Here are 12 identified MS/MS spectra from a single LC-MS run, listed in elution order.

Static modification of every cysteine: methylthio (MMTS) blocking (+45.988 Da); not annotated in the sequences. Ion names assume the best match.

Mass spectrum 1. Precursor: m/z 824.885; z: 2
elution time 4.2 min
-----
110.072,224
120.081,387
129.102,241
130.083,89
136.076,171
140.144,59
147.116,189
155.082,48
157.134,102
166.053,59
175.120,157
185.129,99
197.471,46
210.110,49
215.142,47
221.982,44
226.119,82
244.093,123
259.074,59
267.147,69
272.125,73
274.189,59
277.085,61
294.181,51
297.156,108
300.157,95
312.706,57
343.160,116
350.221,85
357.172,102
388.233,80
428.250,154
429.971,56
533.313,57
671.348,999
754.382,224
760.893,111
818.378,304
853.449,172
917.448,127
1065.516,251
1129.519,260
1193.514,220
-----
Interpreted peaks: 671.348 [y6], 818.378 [y7], 754.382 [y7-CH4SO], 1193.514 [y10], 853.449 [y8-CH4SO], 175.120 [y1], 917.448 [y8], 244.093 [internal ADG], 343.160 [internal ENV], 357.172 [b4], 157.134 [a2], 185.129 [b2], 300.157 [b3], 388.233 [y3], 272.125 [internal DGV], 274.189 [y2]
Peptide call: LADGVEM[Oxidation]VM[Oxidation]PGENVR
Est. probability: 99%
Elemental formula: C67H113N19O25S2
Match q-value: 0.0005
Order not shown by the fragments: L1-A2, E6-M7, P10-E12

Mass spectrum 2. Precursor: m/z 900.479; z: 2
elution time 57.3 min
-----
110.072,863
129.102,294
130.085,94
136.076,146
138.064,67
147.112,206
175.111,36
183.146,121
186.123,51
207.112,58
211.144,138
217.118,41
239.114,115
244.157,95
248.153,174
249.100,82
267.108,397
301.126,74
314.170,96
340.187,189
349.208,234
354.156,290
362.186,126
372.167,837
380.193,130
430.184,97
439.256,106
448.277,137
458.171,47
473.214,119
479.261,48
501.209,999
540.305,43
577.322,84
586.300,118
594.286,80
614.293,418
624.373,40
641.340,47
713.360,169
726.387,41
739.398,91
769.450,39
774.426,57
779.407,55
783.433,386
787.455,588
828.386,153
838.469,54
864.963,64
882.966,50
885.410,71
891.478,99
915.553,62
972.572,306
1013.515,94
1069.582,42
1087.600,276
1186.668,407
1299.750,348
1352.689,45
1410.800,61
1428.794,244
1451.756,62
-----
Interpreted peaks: 501.209 [b4], 110.072 [H immonium], 372.167 [b3], 787.455 [y7], 614.293 [b5], 1186.668 [y11], 267.108 [internal HE], 783.433 [y14 2+], 1299.750 [y12], 972.572 [y9], 129.102 [y1-H2O], 354.156 [b3-H2O], 1087.600 [y10], 1428.794 [y13], 349.208 [y3], 147.112 [y1], 340.187 [internal PLE], 713.360 [b6], 828.386 [b7], 136.076 [Y immonium], 211.144 [internal PL], 448.277 [y4], 380.193 [internal HEI], 473.214 [a4], 586.300 [a5], 239.114 [internal HE-CO], 439.256 [internal PLEV], 891.478 [parent-H2O 2+], 130.085 [y1-NH3], 1013.515 [b9], 577.322 [y5], 249.100 [internal HE-H2O], 885.410 [b8], 864.963 [y15 2+], 1451.756 [b13], 915.553 [y8], 207.112 [a2], 774.426 [y14-H2O 2+], 186.123 [internal GK], 479.261 [internal HEIV], 1352.689 [b12], 540.305 [internal PLEVT], 1069.582 [y10-H2O], 726.387 [b13 2+], 769.450 [y7-H2O]
Peptide call: AYHEIVDGKPLEVTTK
Est. probability: 99%
Elemental formula: C81H130N20O26
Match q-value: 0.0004
Order not shown by the fragments: P10-L11

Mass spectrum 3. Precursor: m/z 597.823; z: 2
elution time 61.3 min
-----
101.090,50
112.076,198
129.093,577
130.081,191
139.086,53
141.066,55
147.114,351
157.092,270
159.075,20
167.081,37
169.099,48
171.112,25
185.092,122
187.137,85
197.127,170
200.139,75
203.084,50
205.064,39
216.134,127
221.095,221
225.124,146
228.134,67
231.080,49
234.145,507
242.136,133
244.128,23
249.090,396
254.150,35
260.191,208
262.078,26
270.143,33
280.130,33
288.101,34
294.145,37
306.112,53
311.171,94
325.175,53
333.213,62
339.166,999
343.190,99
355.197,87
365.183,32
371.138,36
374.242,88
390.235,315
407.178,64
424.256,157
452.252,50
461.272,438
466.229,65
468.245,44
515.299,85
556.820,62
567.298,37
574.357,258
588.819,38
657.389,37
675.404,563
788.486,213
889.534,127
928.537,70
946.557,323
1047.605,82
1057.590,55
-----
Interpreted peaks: 675.404 [y7], 234.145 [y2], 461.272 [y5], 249.090 [b2], 147.114 [y1], 946.557 [y10], 390.235 [y4], 574.357 [y6], 221.095 [a2], 788.486 [y8], 889.534 [y9], 216.134 [y2-H2O], 185.092 [b2-CH4SO], 515.299 [y11-H2O 2+], 1047.605 [y11], 228.134 [internal AGV], 333.213 [y3], 141.066 [internal TG-H2O], 306.112 [b3], 231.080 [b2-H2O], 588.819 [parent-H2O 2+], 657.389 [y7-H2O], 288.101 [b3-H2O], 244.128 [internal GVS], 159.075 [internal TG]
Peptide call: M[Oxidation]TGTLTIAGVSK
Est. probability: 99%
Elemental formula: C50H91N13O18S
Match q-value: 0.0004
Order not shown by the fragments: none

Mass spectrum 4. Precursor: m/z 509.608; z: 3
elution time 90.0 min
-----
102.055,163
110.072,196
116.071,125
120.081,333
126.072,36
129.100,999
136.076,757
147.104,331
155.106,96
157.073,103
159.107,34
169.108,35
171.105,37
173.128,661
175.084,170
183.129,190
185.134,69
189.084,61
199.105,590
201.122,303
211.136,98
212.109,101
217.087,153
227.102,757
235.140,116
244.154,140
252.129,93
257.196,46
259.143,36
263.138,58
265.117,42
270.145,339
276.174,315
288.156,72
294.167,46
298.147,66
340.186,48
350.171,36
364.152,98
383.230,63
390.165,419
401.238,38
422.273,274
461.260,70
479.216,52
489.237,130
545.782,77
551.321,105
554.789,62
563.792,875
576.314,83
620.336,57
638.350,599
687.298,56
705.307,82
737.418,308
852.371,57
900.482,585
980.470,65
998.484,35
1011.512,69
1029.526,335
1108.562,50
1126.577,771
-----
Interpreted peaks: 129.100 [y1-H2O], 563.792 [y9 2+], 1126.577 [y9], 136.076 [Y immonium], 227.102 [internal PE], 173.128 [a2], 638.350 [y5], 900.482 [y7], 390.165 [internal PEY], 270.145 [b3-H2O], 1029.526 [y8], 120.081 [F immonium], 737.418 [y6], 201.122 [b2], 422.273 [y3], 102.055 [E immonium], 489.237 [internal PEYV], 551.321 [y4], 364.152 [internal SEF], 705.307 [internal PEYVSE], 288.156 [b3], 1011.512 [y8-H2O], 383.230 [b4-H2O], 554.789 [y9-H2O 2+], 263.138 [internal YV], 620.336 [y10 2+], 479.216 [internal EYVS], 1108.562 [y9-H2O], 340.186 [internal LPE], 257.196 [y2-H2O], 401.238 [b4], 350.171 [internal YVS]
Peptide call: ISSLPEYVSEFKK
Est. probability: 99%
Elemental formula: C71H111N15O22
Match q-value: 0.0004
Order not shown by the fragments: I1-S2, F11-K13

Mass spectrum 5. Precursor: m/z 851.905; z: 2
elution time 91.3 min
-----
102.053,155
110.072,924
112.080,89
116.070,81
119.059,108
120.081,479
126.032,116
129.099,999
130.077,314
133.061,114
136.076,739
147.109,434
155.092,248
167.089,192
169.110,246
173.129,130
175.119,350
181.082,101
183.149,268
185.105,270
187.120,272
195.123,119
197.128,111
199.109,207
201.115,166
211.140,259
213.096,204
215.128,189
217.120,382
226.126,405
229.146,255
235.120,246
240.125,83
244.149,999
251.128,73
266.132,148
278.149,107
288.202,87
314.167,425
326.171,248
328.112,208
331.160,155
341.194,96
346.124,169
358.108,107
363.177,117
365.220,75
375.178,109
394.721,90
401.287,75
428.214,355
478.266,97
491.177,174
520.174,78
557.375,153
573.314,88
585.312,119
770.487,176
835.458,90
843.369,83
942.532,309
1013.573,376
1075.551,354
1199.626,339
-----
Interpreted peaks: 1013.573 [y10], 175.119 [y1], 1199.626 [y12], 942.532 [y9], 770.487 [y7], 102.053 [a1], 557.375 [y5], 358.108 [b3-H2O], 288.202 [y2], 401.287 [y3]
Peptide call: EMDQGEAGDNVGVLLR
Est. probability: 90%
Elemental formula: C69H115N21O27S
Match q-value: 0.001
Order not shown by the fragments: E1-Q4, G5-E6, G8-D9, N10-V11, G12-V13

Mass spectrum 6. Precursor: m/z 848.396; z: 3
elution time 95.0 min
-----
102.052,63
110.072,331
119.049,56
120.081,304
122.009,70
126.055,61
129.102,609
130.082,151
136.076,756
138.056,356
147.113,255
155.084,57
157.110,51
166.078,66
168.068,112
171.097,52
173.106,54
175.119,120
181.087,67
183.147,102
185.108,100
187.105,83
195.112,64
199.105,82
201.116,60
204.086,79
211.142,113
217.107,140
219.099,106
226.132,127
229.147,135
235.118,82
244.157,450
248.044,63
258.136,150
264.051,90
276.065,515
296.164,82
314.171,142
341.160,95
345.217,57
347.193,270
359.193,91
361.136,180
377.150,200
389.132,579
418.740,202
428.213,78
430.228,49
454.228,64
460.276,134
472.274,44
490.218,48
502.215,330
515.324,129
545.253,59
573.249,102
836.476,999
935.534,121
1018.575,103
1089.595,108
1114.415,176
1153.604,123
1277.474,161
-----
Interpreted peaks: 836.476 [y8], 136.076 [Y immonium], 110.072 [H immonium], 418.740 [y8 2+], 1114.415 [b9], 1277.474 [b10], 515.324 [y5], 1153.604 [y11], 935.534 [y9], 175.119 [y1], 1018.575 [y10-CH4SO], 199.105 [b2-NH3], 545.253 [b5], 430.228 [b4]
Peptide call: KSVDDYQECYLAM[Oxidation]VPSHAVVAR
Est. probability: 90%
Elemental formula: C109H171N29O35S3
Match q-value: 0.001
Order not shown by the fragments: K1-D4, Y6-C9, A12-M13, P15-H17, A18-A21

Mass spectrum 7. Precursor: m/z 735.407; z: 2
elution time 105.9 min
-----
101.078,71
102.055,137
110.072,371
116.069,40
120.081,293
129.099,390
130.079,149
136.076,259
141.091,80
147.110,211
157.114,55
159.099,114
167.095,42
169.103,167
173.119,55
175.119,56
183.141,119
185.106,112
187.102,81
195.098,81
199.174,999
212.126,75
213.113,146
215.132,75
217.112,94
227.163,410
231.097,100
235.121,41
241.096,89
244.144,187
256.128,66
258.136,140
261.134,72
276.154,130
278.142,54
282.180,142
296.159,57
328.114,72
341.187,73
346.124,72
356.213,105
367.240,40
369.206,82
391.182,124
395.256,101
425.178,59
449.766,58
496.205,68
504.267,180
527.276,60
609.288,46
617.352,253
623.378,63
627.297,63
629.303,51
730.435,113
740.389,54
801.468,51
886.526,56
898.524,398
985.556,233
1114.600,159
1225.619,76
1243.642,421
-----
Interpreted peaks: 1243.642 [y11], 898.524 [y8], 617.352 [y5], 985.556 [y9], 147.110 [y1], 504.267 [y4], 1114.600 [y10], 282.180 [internal PAI], 102.055 [E immonium], 276.154 [y2], 391.182 [y3], 730.435 [y6], 328.114 [internal EES-H2O], 346.124 [internal EES], 256.128 [internal SPA], 623.378 [internal PAILLD], 449.766 [y8 2+], 740.389 [b7], 801.468 [y7]
Peptide call: LIEESPAILLDEK
Est. probability: 99%
Elemental formula: C66H112N14O23
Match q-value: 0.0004
Order not shown by the fragments: none

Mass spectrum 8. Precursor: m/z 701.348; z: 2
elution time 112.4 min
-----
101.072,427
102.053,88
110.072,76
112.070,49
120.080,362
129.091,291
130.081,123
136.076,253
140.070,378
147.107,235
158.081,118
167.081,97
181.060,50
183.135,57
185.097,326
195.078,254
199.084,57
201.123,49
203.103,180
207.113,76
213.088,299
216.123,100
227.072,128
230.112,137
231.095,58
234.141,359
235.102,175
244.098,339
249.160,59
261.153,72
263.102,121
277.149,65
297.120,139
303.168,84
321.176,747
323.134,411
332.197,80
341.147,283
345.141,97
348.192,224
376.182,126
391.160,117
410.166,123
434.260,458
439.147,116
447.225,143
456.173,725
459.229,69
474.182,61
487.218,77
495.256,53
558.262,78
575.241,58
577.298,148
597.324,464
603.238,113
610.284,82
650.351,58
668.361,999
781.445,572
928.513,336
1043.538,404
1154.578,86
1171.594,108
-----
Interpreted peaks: 668.361 [y6], 321.176 [y3], 456.173 [b4-H2O], 781.445 [y7], 597.324 [y5], 434.260 [y4], 101.072 [Q immonium], 1043.538 [y9], 120.080 [F immonium], 234.141 [y2], 928.513 [y8], 213.088 [b2-H2O], 341.147 [b3-H2O], 136.076 [Y immonium], 348.192 [internal IAY], 203.103 [a2], 577.298 [y10-H2O 2+], 447.225 [internal DFIA], 230.112 [internal TQ], 263.102 [internal DF], 391.160 [internal QDF], 603.238 [b5-H2O], 1171.594 [y10], 345.141 [internal TQD], 1154.578 [y10-NH3], 303.168 [y3-H2O], 332.197 [internal FIA], 474.182 [b4], 650.351 [y6-H2O], 231.095 [b2], 495.256 [internal FIAY], 201.123 [internal LS]
Peptide call: ETQDFIAYLSSK
Est. probability: 99%
Elemental formula: C63H96N14O22
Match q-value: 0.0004
Order not shown by the fragments: E1-T2, S11-K12

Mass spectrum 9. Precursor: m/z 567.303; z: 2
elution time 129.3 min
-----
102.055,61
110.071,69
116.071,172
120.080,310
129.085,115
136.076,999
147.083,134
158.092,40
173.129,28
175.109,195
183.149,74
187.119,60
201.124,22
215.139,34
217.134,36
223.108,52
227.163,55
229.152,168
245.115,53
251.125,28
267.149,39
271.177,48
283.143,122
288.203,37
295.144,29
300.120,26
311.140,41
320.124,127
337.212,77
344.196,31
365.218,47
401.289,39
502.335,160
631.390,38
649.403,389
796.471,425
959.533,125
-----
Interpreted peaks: 136.076 [Y immonium], 796.471 [y6], 649.403 [y5], 120.080 [F immonium], 502.335 [y4], 320.124 [b3-H2O], 959.533 [y7], 283.143 [internal YF-CO], 271.177 [y2-NH3], 311.140 [internal YF], 158.092 [y1-NH3], 401.289 [y3], 267.149 [internal FF-CO], 631.390 [y5-H2O], 288.203 [y2], 215.139 [internal TL], 295.144 [internal FF]
Peptide call: SSYFFTLLR
Est. probability: 99%
Elemental formula: C55H80N12O14
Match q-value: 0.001
Order not shown by the fragments: L8-R9

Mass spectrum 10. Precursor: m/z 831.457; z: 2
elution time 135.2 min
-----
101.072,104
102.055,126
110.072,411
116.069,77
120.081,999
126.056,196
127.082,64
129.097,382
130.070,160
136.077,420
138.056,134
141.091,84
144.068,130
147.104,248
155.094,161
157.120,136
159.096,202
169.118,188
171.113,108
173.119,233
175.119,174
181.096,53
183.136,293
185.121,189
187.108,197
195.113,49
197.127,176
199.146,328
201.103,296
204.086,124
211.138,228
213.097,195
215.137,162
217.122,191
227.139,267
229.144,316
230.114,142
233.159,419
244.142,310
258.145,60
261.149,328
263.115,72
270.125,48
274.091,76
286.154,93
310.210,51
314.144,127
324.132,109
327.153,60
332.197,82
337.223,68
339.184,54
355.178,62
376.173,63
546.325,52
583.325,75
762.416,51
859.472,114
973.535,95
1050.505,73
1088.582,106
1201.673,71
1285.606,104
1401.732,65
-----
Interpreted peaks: 120.081 [F immonium], 217.122 [y2-NH3], 102.055 [E immonium], 1088.582 [y10], 101.072 [Q immonium], 332.197 [b3], 1201.673 [y11], 1401.732 [y13], 546.325 [y5]
Peptide call: FLAELDSLNLQIASK
Est. probability: 90%
Elemental formula: C75H124N18O24
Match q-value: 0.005
Order not shown by the fragments: F1-L2, D6-L10, Q11-K15

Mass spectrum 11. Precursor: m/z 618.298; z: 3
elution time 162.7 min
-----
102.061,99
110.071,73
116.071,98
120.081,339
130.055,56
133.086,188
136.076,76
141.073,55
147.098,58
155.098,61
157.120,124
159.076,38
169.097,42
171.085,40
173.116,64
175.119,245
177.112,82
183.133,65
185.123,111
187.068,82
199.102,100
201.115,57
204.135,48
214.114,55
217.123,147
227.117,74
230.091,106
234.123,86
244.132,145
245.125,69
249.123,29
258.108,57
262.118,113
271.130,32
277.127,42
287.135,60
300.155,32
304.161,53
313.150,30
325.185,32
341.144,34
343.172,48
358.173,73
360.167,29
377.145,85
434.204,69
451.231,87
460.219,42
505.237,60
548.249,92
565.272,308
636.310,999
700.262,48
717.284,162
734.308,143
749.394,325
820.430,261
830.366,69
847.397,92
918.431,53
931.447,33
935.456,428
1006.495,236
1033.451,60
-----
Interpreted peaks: 636.310 [y5], 935.456 [y8], 120.081 [F immonium], 749.394 [y6], 565.272 [y4], 820.430 [y7], 175.119 [y1], 1006.495 [y9], 717.284 [b7-NH3], 244.132 [b3], 734.308 [b7], 262.118 [internal NF], 548.249 [y4-NH3], 847.397 [b8], 451.231 [y3], 234.123 [internal NF-CO], 377.145 [internal NFD], 358.173 [b4], 434.204 [y3-NH3], 830.366 [b8-NH3], 287.135 [y2-NH3], 1033.451 [b10], 505.237 [b5], 258.108 [internal ADA], 304.161 [y2], 918.431 [b9], 341.144 [b4-NH3], 300.155 [internal IAD]
Peptide call: SGVNFDNIADAIANFER
Est. probability: 99%
Elemental formula: C80H121N23O28
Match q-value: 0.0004
Order not shown by the fragments: S1-V3, D6-N7

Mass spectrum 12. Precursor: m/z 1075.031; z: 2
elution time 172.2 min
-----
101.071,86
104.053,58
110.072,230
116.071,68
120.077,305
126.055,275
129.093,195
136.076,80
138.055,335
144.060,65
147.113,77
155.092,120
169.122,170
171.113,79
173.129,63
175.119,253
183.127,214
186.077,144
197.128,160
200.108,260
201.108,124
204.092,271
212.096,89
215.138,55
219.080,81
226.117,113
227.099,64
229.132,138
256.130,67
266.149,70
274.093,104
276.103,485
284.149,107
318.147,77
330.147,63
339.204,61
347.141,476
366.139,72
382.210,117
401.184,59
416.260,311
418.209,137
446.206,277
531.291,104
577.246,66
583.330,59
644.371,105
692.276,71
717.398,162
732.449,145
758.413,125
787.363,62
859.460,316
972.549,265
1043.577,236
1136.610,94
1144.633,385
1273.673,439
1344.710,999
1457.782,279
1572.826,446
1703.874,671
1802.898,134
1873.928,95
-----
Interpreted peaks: 1344.710 [y12], 1703.874 [y15], 276.103 [b3], 347.141 [b4], 1572.826 [y14], 1273.673 [y11], 1144.633 [y10], 859.460 [y7], 416.260 [y3], 1457.782 [y13], 446.206 [b5], 972.549 [y8], 175.119 [y1], 1043.577 [y9], 197.128 [internal IT-H2O], 418.209 [a5], 1802.898 [y16], 758.413 [y6], 382.210 [b5-CH4SO], 644.371 [y5], 531.291 [y4], 101.071 [a2], 219.080 [internal AM[Oxidation]], 171.113 [internal AV], 318.147 [internal M[Oxidation]AV], 692.276 [b7], 577.246 [b6], 104.053 [M immonium], 215.138 [internal IT]
Peptide call: GAM[Oxidation]AVMDIAETAITNLDQIR
Est. probability: 99%
Elemental formula: C89H153N25O32S2
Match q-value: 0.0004
Order not shown by the fragments: G1-M3, Q18-I19

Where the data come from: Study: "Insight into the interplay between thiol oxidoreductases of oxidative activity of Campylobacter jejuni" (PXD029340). The material is from Campylobacter jejuni subsp. jejuni 81116. Sample conditions: strain: 81116; genome: CP000814; material: cells; extract: periplasmic proteins (osmotic shock, TCA precipitation); medium: BHI with 5% fetal bovine serum; time: 16-18 h; setting: microaerobic, 37 °C. The protein sample was treated with trypsin for digestion. The spectra were recorded on Q Exactive.